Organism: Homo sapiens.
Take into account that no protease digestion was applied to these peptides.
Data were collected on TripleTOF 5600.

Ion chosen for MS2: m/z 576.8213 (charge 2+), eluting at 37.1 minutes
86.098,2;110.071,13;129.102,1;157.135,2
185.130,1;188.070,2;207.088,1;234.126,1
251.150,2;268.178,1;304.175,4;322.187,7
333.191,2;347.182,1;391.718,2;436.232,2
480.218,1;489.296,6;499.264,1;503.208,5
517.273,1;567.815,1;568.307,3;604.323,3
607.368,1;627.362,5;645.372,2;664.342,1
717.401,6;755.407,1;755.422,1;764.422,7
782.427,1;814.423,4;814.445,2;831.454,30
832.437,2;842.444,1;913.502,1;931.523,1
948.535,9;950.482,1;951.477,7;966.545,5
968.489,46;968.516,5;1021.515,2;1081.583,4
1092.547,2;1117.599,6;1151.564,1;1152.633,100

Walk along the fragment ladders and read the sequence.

Charge 2+ and m/z 576.8213 put the neutral mass of the precursor at 1151.628 Da.

y ladder as read from the C-terminus, with water plus a proton (19.018) as the base:
y2 333.191: +314.173 = a gap that may be K + W (this step gives no order)
y3 489.296: +156.105 = R
y4 604.323: +115.027 = D
y5 717.401: +113.078 = L/I
y6 831.454: +114.053 = N
y7 968.516: +137.062 = H
y8 1081.583: +113.067 = L/I
Last y ion to MH+: 71.05 = A

b series, read from the N-terminus, beginning at a proton (1.007):
b2 185.130: +184.123 = a gap that may be A + L/I (this step gives no order)
b3 322.187: +137.057 = H
b4 436.232: +114.045 = N
b6 664.342: +228.110 = a gap that may be D + L/I, or E + V, or M + P (this step gives no order)
b8 948.535: +284.193 = a gap that may be K + R (this step gives no order)
Gap between the last b ion and the whole peptide (MH+, less water): 186.09 = W

b 948.535 plus y 333.191 differs from the neutral mass plus two protons by 128.08 = K

Record: peptide ALHNLDRKW, matched; mass 1151.620 Da, calculated. The masses do not tell L from I, so that choice is not read from the ladders.

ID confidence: firm
Ions assigned: 86.098 is imm L/I | 110.071 is imm H | 157.135 is a2 | 185.130 is b2 | 304.175 is b3-H2O | 322.187 is b3 | 333.191 is y2 | 436.232 is b4 | 480.218 is HNLD internal | 489.296 is y3 | 499.264 is NLDR internal | 567.815 is p-H2O++ | 568.307 is p-NH3++ | 604.323 is y4 | 664.342 is b6 | 717.401 is y5 | 814.423 is y6-NH3 | 831.454 is y6 | 931.523 is b8-NH3 | 948.535 is b8 | 950.482 is y7-H2O | 951.477 is y7-NH3 | 968.516 is y7 | 1081.583 is y8 | 1152.633 is p